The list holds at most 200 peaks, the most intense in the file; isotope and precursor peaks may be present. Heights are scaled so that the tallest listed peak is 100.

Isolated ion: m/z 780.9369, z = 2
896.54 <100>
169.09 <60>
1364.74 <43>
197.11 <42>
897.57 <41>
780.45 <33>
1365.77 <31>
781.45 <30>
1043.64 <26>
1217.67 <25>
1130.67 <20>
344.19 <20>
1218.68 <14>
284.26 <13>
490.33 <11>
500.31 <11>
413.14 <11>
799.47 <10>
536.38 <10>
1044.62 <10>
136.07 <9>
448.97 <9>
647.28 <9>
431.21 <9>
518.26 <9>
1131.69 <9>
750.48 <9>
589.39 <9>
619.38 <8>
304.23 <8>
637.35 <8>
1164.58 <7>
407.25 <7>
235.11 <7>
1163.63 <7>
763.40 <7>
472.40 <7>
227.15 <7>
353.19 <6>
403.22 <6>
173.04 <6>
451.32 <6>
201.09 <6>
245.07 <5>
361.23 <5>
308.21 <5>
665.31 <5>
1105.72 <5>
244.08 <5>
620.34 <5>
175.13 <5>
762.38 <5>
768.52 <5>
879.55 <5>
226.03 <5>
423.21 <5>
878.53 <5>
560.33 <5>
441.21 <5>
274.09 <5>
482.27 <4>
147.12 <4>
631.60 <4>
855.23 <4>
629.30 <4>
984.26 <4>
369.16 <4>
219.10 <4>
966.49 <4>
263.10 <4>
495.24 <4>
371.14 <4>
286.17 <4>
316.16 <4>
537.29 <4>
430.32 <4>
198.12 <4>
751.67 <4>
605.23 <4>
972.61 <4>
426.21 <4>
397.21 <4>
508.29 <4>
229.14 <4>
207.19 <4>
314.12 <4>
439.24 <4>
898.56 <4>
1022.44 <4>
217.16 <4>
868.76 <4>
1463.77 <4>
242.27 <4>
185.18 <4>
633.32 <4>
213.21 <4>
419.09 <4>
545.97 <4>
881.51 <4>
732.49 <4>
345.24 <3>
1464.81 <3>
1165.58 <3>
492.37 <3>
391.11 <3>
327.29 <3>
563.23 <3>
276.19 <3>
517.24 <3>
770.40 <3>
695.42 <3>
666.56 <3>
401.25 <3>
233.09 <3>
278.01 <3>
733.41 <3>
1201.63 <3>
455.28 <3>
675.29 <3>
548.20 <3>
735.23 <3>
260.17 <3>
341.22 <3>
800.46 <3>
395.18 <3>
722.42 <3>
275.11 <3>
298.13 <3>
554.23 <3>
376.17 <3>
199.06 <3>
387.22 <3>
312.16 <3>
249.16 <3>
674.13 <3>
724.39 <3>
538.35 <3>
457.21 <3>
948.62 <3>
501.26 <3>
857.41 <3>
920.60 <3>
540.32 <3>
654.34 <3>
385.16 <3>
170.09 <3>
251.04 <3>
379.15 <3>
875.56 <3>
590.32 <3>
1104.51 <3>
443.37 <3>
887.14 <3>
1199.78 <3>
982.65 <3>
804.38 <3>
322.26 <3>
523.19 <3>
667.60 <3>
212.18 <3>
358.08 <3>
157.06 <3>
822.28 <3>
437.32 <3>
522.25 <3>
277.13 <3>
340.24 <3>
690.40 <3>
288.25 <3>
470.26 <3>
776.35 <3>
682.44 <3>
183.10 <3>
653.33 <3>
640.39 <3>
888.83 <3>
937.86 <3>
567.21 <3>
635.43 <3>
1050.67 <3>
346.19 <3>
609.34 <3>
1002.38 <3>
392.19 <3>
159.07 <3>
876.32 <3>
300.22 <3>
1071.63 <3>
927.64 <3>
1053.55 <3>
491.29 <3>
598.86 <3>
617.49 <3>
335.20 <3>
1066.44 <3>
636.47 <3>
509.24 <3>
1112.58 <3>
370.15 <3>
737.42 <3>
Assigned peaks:
896.54: y8
169.09: a2
1364.74: y12
197.11: b2
897.57: y8 isotope
1365.77: y12 isotope
1043.64: y9
1217.67: y11
1130.67: y10
344.19: b3
1218.68: y11 isotope
490.33: y4
500.31: b5-H2O
413.14: b4-H2O
799.47: y7
1044.62: y9 isotope
448.97: y8 2+
647.28: b6-H2O
431.21: b4
518.26: b5
1131.69: y10 isotope
589.39: y5
637.35: a6
403.22: a4
361.23: y3
665.31: b6
762.38: b7
879.55: y8-NH3
878.53: y8-H2O
147.12: y1
316.16: a3
972.61: b9
1463.77: y13
1464.81: y13 isotope
260.17: y2
800.46: y7 isotope
501.26: b5-H2O isotope
590.32: y5 isotope
1071.63: b10
1053.55: b10-H2O
491.29: y4 isotope
1112.58: y10-H2O
Candidate: PVFSSFPPIVETLK
Est. probability: 0.99
Molecular formula: C76H117N15O20; Theoretical neutral mass: 1559.8599 Da; Intensity explained: 48%; Cleavages seen: 12 of 13; From protein: Titin (TTN, Q8WZ42); Location: 6444-6457; Protein's organism: Homo sapiens; Order not fixed by the main ion series: P8-I9

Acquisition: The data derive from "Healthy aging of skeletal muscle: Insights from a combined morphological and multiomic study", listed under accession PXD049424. Derived from Homo sapiens. The sample: material: skeletal muscle biopsy; clinical group: healthy (no neuromuscular disorder); extract: whole tissue protein lysate, tryptic digest. Protein cleavage by trypsin. For these measurements the instrument was Orbitrap Fusion Lumos and fragmentation was done by HCD. Fragment masses are of low resolution, good to about 0.5 m/z.